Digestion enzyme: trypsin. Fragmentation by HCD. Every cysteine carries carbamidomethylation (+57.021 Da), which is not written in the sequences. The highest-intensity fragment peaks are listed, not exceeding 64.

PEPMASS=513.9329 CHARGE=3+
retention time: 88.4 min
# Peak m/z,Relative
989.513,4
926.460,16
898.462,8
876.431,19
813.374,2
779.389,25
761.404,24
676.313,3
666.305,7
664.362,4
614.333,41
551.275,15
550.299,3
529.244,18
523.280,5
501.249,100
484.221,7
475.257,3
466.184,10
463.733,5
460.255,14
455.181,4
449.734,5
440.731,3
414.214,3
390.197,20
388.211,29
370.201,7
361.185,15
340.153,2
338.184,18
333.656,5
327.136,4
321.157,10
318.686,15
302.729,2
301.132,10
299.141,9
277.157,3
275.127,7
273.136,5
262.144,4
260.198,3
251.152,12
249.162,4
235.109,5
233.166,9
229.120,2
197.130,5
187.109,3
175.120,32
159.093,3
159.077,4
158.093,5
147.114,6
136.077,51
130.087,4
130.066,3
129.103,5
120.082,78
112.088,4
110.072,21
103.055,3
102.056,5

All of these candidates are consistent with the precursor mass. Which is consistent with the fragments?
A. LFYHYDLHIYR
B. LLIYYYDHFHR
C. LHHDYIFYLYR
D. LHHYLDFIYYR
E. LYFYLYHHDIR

D
Matched fragment ions of the b and y series: 2 for A, 1 for B, 12 for C, 15 for D and 2 for E.

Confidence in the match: almost certain
Assigned peaks: 110.07 (H immonium), 112.09 (R-NH3 immonium), 120.08 (F immonium), 136.08 (Y immonium), 158.09 (y1-NH3), 175.12 (y1), 229.12 (int LD), 249.16 (int YL-CO), 251.15 (b2), 273.14 (int HY-CO), 275.13 (int HH), 277.16 (int YL), 299.14 (int YY-CO), 301.13 (int HY), 321.16 (y2-NH3), 327.14 (int YY), 338.18 (y2), 370.20 (b3-H2O), 388.21 (b3), 390.20 (b6(2+)), 414.21 (int HYL), 463.73 (b7(2+)), 484.22 (y3-NH3), 501.25 (y3), 523.28 (a4), 529.24 (int HYLD), 551.28 (b4), 614.33 (y4), 664.36 (b5), 761.40 (y5), 779.39 (b6), 876.43 (y6), 898.46 (a7), 926.46 (b7), 989.51 (y7)